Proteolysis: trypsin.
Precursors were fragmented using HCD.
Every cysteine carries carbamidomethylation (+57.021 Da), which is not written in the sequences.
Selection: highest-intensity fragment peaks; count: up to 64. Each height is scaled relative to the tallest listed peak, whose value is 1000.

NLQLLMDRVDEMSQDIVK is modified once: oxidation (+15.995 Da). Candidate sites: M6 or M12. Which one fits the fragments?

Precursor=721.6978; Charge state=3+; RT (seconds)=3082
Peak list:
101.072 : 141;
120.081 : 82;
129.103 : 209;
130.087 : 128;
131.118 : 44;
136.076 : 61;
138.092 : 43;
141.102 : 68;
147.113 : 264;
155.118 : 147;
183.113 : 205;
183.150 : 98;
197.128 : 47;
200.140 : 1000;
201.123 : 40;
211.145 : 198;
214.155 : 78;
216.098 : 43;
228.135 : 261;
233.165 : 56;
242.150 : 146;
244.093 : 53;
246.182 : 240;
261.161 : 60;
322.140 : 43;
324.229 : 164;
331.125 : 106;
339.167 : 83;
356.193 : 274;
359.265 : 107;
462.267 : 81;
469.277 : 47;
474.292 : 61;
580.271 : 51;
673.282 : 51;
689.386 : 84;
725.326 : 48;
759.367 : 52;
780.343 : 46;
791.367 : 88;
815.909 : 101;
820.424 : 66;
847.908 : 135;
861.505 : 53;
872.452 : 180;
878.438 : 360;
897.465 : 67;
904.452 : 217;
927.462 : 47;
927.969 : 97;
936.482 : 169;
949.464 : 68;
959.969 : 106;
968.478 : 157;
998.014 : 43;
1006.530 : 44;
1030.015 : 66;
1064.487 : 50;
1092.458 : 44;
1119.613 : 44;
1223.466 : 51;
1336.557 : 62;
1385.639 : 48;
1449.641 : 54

The modification lies on M6, hence NLQLLM[Oxidation]DRVDEMSQDIVK. The observation of y7 at 820.424, y8 at 949.464 and y9 at 1064.487 is consistent with M6 and inconsistent with M12.

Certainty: 99%
Assigned peaks: 101.07 Q immonium, 129.10 y1-H2O, 130.09 y1-NH3, 147.11 y1, 200.14 a2, 214.16 LQ-CO internal, 216.10 SQ internal, 228.14 b2, 242.15 LQ internal, 244.09 QD internal, 246.18 y2, 331.13 SQD internal, 339.17 b3-NH3, 356.19 b3, 359.27 y3, 469.28 b4, 474.29 y4, 689.39 y6, 759.37 y13-CH4SO++, 791.37 y13++, 815.91 y14-CH4SO++, 820.42 y7, 847.91 y14++, 872.45 y15-CH4SO++, 904.45 y15++, 936.48 y16-CH4SO++, 949.46 y8, 959.97 y16-NH3++, 968.48 y16++, 1064.49 y9